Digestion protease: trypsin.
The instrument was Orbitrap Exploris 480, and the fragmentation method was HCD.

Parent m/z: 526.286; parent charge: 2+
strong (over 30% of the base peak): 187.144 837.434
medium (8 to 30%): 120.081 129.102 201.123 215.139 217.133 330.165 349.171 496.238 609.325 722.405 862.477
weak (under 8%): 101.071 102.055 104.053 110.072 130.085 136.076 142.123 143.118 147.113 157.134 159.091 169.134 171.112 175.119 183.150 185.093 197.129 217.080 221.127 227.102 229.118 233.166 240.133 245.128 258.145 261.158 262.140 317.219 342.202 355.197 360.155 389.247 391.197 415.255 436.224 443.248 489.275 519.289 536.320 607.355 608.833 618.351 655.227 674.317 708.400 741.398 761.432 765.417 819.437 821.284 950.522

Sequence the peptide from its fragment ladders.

The neutral mass of the precursor (m/z 526.286, 2+) is 1050.557 Da.

y series | from C-terminus | start H2O + H+ (19.018):
y1 147.113: +128.095 = K
y2 262.140: +115.027 = D
y3 349.171: +87.031 = S
y4 496.238: +147.067 = F
y5 609.325: +113.087 = L/I
y6 722.405: +113.080 = L/I
y7 837.434: +115.029 = D
y8 950.522: +113.088 = L/I
Intact peptide (MH+) less the final y ion: 101.04 = T

b series, reading in from the N-terminus, initial value a proton (1.007):
b2 215.139: +214.132 = a gap that could be L/I + T
b3 330.165: +115.026 = D
b4 443.248: +113.083 = L/I

For the matched peptide, TLDLIFSDK, the calculated mass is 1050.560 Da. The mass differences alone cannot distinguish L from I.

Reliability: 99%
Annotated peaks:
  120.081 immonium F
  129.102 y1-H2O
  130.085 y1-NH3
  147.113 y1
  187.144 a2
  197.129 b2-H2O
  201.123 internal LD-CO
  215.139 b2
  229.118 internal LD
  233.166 internal IF-CO
  261.158 internal IF
  262.140 y2
  330.165 b3
  342.202 internal LDL
  349.171 y3
  415.255 a4
  443.248 b4
  496.238 y4
  609.325 y5
  722.405 y6
  837.434 y7
  950.522 y8